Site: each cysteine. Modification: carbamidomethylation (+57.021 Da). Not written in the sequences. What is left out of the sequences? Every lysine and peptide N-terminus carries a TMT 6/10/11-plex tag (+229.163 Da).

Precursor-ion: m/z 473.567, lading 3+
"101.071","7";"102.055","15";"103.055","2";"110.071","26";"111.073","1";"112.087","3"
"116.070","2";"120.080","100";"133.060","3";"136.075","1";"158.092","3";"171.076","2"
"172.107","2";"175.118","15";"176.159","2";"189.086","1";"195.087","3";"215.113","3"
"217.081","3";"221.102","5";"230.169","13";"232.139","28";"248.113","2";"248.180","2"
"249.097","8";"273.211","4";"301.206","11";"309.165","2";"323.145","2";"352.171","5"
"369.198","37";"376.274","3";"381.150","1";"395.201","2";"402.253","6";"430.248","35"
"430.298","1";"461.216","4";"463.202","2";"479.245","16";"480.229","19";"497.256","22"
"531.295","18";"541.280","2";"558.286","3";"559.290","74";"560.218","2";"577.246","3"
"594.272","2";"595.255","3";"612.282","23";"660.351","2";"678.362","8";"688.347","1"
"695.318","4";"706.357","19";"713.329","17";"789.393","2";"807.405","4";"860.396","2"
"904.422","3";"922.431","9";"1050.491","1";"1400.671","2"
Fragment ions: 101.071 [imm Q], 102.055 [imm E], 110.071 [imm H], 111.073 [imm H iso1], 112.087 [imm R-NH3], 120.080 [imm F], 158.092 [y1-NH3], 175.118 [y1], 189.086 [internal TD-CO], 195.087 [internal HG], 215.113 [y2-NH3], 217.081 [internal TD], 230.169 [whole tag], 232.139 [y2], 273.211 [a1], 301.206 [b1], 323.145 [internal QHG], 352.171 [y3-NH3], 369.198 [y3], 381.150 [internal DQH], 402.253 [a2], 430.248 [b2], 479.245 [y4-H2O], 480.229 [y4-NH3], 497.256 [y4], 531.295 [a3], 541.280 [b3-H2O], 559.290 [b3], 594.272 [b8^2], 595.255 [y5-NH3], 612.282 [y5], 678.362 [a4], 688.347 [b4-H2O], 695.318 [y6-H2O], 706.357 [b4], 713.329 [y6], 789.393 [b5-H2O], 807.405 [b5], 860.396 [y7], 904.422 [b6-H2O], 922.431 [b6], 1050.491 [b7]
Leading candidate: AEEFTDQHGR, probability 99%
Modifications: only the fixed ones; Monoisotopic mass: 1417.6789 Da; Intensity explained: 91%; Backbone bonds with an ion: 9 of 9; Measured neutral mass: 1417.679 Da; Order not fixed by the main ion series: none

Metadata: organism=Nematostella vectensis. The proteins underwent trypsin digestion. Mass spectrometer: Q Exactive.